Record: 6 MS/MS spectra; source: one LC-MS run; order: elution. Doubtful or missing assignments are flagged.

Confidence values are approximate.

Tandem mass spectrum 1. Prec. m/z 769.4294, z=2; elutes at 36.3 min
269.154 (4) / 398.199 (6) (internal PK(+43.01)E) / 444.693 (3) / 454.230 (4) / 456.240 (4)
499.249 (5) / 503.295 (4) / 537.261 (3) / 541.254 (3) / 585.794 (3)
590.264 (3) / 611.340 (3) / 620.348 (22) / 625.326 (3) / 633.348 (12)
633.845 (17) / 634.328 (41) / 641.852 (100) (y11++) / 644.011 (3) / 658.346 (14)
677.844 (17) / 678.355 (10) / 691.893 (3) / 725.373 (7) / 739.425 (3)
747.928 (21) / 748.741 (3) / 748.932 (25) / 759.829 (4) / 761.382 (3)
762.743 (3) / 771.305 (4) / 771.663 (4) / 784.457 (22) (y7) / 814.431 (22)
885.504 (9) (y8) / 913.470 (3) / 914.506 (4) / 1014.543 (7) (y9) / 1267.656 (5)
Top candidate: VGVPK(+43.01)ETPALTINR - low, 40%

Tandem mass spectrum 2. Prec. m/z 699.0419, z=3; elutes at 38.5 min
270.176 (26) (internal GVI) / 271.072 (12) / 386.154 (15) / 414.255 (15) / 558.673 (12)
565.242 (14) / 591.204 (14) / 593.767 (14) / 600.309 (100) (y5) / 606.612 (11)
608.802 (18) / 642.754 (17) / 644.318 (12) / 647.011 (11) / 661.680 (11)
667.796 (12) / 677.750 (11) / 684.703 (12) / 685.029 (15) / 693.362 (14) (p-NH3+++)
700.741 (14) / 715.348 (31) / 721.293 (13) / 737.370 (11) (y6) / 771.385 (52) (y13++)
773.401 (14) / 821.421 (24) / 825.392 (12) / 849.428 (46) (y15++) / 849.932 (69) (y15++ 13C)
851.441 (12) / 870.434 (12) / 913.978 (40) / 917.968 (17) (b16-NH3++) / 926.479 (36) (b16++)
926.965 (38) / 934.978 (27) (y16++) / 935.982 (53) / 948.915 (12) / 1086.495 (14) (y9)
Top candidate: LIK(+43.01)GVIVDKDFSHPQMPK - low, 40%

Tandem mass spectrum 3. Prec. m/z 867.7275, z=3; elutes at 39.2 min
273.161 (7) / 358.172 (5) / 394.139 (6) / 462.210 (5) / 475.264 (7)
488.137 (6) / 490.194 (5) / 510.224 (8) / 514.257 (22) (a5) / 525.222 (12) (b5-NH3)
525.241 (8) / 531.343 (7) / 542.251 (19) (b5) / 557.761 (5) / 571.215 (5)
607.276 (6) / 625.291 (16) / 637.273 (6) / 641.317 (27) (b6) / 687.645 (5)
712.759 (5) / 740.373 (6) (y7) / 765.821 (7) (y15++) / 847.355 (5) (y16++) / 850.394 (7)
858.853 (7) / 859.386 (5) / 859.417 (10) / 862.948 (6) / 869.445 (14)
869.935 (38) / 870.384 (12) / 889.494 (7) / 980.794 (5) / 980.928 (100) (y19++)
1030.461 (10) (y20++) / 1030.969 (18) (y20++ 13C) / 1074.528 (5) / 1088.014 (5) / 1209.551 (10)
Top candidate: GQDQIVPGLYAC(+57.02)GEAAC(+57.02)ASVHGANR - low, 60%

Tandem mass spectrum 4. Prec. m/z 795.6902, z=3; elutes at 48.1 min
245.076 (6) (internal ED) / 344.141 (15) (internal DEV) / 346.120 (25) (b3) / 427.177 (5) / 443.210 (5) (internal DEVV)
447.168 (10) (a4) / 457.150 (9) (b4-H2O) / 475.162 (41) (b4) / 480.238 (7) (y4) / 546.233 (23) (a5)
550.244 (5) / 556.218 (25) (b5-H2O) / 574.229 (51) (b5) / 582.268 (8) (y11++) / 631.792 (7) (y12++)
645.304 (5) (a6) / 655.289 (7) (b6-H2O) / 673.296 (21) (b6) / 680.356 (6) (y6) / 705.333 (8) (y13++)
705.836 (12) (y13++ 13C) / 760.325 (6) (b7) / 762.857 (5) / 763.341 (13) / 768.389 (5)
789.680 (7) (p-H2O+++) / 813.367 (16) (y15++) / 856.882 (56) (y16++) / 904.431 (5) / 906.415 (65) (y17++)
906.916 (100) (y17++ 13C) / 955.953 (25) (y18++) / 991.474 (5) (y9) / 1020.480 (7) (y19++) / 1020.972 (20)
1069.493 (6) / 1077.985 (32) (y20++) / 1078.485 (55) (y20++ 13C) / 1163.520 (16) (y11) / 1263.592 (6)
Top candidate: TEDEVVSTDFVGDSHSSIFDAK - very high, 99%

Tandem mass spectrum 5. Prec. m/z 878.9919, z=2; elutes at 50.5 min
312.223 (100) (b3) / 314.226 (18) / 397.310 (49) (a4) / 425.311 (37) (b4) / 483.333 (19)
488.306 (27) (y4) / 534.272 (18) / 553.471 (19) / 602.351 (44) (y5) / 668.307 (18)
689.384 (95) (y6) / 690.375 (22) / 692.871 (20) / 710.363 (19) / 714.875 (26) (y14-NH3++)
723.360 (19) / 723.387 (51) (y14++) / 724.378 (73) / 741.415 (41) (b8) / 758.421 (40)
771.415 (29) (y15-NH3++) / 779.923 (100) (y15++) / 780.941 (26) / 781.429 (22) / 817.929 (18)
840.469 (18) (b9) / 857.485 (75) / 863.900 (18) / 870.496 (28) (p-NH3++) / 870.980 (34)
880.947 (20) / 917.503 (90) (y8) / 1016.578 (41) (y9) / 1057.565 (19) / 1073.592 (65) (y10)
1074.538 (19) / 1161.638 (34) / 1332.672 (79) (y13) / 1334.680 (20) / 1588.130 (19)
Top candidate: VVLIGDSGVGK(+43.01)SNLLSR - high, 85%

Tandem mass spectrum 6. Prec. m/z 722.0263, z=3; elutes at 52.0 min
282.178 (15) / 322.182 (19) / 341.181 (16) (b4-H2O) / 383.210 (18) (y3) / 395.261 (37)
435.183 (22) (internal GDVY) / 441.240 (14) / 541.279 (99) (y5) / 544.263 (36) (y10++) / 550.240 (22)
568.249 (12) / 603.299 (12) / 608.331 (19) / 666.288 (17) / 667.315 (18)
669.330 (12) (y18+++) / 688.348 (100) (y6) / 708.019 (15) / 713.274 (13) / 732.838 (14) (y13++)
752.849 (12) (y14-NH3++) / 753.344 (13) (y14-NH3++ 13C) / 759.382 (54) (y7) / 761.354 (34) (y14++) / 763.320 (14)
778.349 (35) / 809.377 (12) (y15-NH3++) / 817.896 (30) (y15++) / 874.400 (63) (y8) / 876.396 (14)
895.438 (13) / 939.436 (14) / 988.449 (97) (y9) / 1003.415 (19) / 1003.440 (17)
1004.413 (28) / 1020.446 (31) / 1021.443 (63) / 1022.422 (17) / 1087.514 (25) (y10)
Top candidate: ASLSK(+43.01)LGDVYVNDAFGTAHR - high, 85%

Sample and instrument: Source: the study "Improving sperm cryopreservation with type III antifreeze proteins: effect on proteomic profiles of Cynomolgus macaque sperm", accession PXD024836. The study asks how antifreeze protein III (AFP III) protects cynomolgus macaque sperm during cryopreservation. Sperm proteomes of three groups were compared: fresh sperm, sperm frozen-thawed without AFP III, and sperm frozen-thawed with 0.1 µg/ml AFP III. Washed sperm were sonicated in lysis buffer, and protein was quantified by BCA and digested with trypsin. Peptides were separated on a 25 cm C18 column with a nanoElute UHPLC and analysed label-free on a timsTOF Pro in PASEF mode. Protease: trypsin. MS instrument: timsTOF Pro.